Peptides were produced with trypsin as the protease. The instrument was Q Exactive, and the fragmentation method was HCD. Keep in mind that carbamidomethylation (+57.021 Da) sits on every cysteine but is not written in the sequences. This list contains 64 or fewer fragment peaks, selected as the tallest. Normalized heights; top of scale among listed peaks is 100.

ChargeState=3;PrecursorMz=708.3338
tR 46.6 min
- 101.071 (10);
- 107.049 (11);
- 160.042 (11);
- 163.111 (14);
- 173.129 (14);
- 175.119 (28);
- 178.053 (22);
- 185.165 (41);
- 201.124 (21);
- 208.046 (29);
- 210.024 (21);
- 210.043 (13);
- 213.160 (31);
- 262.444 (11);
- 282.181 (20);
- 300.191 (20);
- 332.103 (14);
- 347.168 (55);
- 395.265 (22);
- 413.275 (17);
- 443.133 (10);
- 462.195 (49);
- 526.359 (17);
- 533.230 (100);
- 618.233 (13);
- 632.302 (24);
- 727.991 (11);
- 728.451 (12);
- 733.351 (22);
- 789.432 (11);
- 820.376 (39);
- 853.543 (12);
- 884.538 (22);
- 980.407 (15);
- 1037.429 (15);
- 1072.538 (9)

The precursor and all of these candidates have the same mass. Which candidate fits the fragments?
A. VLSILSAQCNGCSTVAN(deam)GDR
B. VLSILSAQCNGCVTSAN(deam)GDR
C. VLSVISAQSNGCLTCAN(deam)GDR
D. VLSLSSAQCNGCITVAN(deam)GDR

Option A.

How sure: 99%
Peak identities: 101.071 (imm Q); 173.129 (int. LS-CO); 175.119 (y1); 185.165 (a2); 201.124 (int. LS); 213.160 (b2); 282.181 (b3-H2O); 300.191 (b3); 332.103 (int. CNG); 347.168 (y3); 395.265 (b4-H2O); 413.275 (b4); 462.195 (y4); 526.359 (b5); 533.230 (y5); 632.302 (y6); 733.351 (y7); 820.376 (y8); 980.407 (y9); 1037.429 (y10)